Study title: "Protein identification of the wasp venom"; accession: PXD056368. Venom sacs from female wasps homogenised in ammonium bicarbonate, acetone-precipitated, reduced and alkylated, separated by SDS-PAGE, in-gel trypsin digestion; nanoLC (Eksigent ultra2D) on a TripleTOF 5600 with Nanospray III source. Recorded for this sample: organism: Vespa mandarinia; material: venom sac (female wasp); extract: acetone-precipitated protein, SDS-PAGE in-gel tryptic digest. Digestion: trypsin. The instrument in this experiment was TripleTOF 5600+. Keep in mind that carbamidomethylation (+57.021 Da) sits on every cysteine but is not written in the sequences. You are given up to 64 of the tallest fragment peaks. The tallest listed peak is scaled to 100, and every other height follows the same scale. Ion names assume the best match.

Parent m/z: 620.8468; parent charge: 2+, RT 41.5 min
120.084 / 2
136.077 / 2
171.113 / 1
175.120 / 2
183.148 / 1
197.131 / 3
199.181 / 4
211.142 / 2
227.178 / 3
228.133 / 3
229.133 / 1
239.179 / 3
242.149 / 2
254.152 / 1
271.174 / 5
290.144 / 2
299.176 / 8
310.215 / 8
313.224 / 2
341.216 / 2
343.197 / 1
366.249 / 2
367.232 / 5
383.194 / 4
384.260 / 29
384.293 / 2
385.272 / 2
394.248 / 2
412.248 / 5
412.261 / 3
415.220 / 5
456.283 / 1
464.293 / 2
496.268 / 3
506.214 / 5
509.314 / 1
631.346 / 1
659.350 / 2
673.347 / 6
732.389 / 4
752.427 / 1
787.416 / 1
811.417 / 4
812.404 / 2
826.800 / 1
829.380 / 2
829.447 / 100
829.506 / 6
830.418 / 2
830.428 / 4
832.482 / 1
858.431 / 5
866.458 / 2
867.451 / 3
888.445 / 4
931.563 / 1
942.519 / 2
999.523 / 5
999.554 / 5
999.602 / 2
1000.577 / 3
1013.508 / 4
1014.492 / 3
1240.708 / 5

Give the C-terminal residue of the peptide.
Residue: arginine (R).

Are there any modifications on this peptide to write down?
Modifications to report: none.

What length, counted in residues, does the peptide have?
A total of 12 residues.

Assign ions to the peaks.
175.120 [y1], 290.144 [y2], 506.214 [y4], 732.389 [y6], 829.447 [y7], 415.220 [y7²⁺], 942.519 [y8], 999.554 [y9], 242.149 [b3], 299.176 [b4], 412.261 [b5], 509.314 [b6], 811.417 [y7-H2O], 812.404 [y7-NH3], 394.248 [b5-H2O], 384.260 [a5], 171.113 [GL internal], 199.181 [LL-CO internal], 227.178 [LL internal], 228.133 [GLG internal]

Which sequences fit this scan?
AGLGLPLLSEDR (confident)